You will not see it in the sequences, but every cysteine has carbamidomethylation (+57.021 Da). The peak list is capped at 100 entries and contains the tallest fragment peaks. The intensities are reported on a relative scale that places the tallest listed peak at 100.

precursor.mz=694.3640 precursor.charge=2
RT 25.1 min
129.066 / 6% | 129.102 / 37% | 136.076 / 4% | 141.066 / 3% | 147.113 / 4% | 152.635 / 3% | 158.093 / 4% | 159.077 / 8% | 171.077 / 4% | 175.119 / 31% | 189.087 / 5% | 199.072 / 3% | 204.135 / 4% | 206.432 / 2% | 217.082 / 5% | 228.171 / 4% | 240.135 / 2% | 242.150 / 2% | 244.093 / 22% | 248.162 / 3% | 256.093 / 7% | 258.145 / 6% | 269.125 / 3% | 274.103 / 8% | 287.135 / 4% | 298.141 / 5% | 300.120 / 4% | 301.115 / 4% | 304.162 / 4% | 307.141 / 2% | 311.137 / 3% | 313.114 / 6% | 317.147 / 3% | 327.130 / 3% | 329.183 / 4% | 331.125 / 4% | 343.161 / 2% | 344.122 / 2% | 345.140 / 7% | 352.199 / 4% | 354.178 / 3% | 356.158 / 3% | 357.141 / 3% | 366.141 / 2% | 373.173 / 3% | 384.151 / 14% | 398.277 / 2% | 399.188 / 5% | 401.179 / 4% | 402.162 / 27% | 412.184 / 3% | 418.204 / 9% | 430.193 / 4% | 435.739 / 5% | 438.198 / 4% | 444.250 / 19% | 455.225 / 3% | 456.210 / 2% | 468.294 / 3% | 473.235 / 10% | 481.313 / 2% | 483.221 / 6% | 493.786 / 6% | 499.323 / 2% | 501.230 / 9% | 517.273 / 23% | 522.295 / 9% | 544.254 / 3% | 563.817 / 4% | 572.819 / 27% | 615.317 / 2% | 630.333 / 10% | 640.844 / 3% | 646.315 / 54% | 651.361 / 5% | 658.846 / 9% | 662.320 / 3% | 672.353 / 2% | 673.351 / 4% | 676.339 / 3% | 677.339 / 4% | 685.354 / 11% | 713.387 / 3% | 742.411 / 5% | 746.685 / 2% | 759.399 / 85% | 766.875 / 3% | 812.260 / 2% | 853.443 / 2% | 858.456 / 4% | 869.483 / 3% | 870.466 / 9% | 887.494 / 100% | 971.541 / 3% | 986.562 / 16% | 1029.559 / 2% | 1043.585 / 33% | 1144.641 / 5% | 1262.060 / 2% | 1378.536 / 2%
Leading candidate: AGDTGVKLEVNER, probability 99%
PTMs: none
Molecular formula: C57H98N18O22
Protein: Huntingtin-interacting protein 1 (HIP1, O00291)
Location: 810-822
Observed mass: 1386.713 Da
Residues the ladder does not order: none
Fragment annotation: 175.119 -> y1, 304.162 -> y2, 418.204 -> y3, 517.273 -> y4, 646.315 -> y5, 759.399 -> y6, 887.494 -> y7, 444.250 -> y7++, 986.562 -> y8, 493.786 -> y8++, 1043.585 -> y9, 522.295 -> y9++, 1144.641 -> y10, 572.819 -> y10++, 630.333 -> y11++, 658.846 -> y12++, 129.066 -> b2, 244.093 -> b3, 345.140 -> b4, 402.162 -> b5, 501.230 -> b6, 742.411 -> b8, 158.093 -> y1-NH3, 287.135 -> y2-NH3, 401.179 -> y3-NH3, 869.483 -> y7-H2O, 870.466 -> y7-NH3, 435.739 -> y7-NH3++, 563.817 -> y10-H2O++, 327.130 -> b4-H2O, 384.151 -> b5-H2O, 483.221 -> b6-H2O, 853.443 -> b9-H2O, 317.147 -> a4, 473.235 -> a6, 685.354 -> precursor-H2O++, 141.066 -> internal TG-H2O, 159.077 -> internal TG, 189.087 -> internal DT-CO, 199.072 -> internal DT-H2O, 217.082 -> internal DT, 228.171 -> internal VK, 240.135 -> internal TGV-H2O, 256.093 -> internal GDT-H2O, 258.145 -> internal TGV, 274.103 -> internal GDT, 331.125 -> internal GDTG, 343.161 -> internal EVN, 373.173 -> internal DTGV, 398.277 -> internal GVKL

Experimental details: Organism: Homo sapiens. Sample details: clinical group: histologically normal; time: fetal; material: ovary; extract: basic reversed-phase peptide fractionation; method: basic reversed-phase fractionation, LTQ Orbitrap Elite; fraction: 21. Protein cleavage by trypsin. Fragmentation type: HCD.